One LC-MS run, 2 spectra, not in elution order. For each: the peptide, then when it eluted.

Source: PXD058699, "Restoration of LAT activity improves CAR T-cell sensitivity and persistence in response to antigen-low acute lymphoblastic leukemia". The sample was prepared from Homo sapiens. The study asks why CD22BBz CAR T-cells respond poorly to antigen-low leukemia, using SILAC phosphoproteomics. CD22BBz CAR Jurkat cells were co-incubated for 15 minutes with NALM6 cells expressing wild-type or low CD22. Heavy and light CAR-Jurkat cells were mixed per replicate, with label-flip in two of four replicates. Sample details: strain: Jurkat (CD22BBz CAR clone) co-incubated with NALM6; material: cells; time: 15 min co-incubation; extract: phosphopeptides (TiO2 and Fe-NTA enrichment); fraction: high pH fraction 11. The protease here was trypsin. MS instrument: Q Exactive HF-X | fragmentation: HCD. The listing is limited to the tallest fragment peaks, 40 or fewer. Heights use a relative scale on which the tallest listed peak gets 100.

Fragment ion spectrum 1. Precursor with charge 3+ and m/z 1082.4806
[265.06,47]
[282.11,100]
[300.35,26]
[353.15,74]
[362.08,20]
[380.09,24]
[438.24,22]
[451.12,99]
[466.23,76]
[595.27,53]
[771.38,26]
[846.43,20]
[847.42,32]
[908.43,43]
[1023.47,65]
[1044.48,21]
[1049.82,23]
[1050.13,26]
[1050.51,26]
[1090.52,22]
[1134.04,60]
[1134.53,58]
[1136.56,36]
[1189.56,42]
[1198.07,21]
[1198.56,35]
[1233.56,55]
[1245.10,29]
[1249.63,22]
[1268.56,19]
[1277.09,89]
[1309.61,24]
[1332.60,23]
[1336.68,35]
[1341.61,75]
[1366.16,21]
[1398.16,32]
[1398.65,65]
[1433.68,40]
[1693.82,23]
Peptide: S(+79.97)PDALESAQSEEEVDELSLIDHNEIM(+15.99)SR(+6.02)
Confidence: 0.99
Competing matches: -
Fragment matches: 282.11 -> b3-H3PO4 | 451.12 -> b4 | 1277.09 -> y22 2+ | 466.23 -> b5-H3PO4 | 1341.61 -> y23 2+ | 353.15 -> b4-H3PO4 | 1023.47 -> y8 | 1398.65 -> y24 2+ 13C | 1134.04 -> y19 2+ | 1233.56 -> y21 2+ | 595.27 -> b6-H3PO4 | 265.06 -> b2 | 908.43 -> y7 | 1189.56 -> y20-NH3 2+ | 1433.68 -> y25 2+ | 1136.56 -> y9 | 1336.68 -> y11 | 847.42 -> y14 2+ | 1398.16 -> y24 2+ | 1245.10 -> y22-CH4SO 2+ | 771.38 -> y6 | 380.09 -> b3 | 1309.61 -> y23-CH4SO 2+ | 1332.60 -> y23-H2O 2+ | 1693.82 -> y14 | 1049.82 -> parent-H3PO4 3+ | 1090.52 -> y18 2+ | 1249.63 -> y10 | 1366.16 -> y24-CH4SO 2+ | 1198.07 -> y20 2+ | 362.08 -> b3-H2O | 1268.56 -> y22-NH3 2+
Retention time: 107.3 min

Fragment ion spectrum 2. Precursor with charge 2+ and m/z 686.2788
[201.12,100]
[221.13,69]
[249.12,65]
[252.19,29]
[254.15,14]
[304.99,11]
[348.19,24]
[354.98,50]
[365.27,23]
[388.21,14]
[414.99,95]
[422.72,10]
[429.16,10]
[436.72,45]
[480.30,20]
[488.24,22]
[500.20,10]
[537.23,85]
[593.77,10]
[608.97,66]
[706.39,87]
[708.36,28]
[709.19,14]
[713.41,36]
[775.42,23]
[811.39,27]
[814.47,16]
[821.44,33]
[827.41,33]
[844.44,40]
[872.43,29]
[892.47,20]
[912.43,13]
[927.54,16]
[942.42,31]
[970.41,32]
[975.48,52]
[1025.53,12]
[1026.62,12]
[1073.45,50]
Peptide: SLMS(+79.97)S(+79.97)PEDLTK(+4.03)
Confidence: 0.99
Competing matches: -
Fragment matches: 201.12 -> b2 | 706.39 -> y6 | 537.23 -> y9-H3PO4 2+ | 1073.45 -> y9-H3PO4 | 942.42 -> y8-H3PO4 | 252.19 -> y2 | 365.27 -> y3 | 775.42 -> y7-H3PO4 | 480.30 -> y4 | 388.21 -> y7-H3PO4 2+ | 593.77 -> y10-H3PO4 2+
Retention time: 93.7 min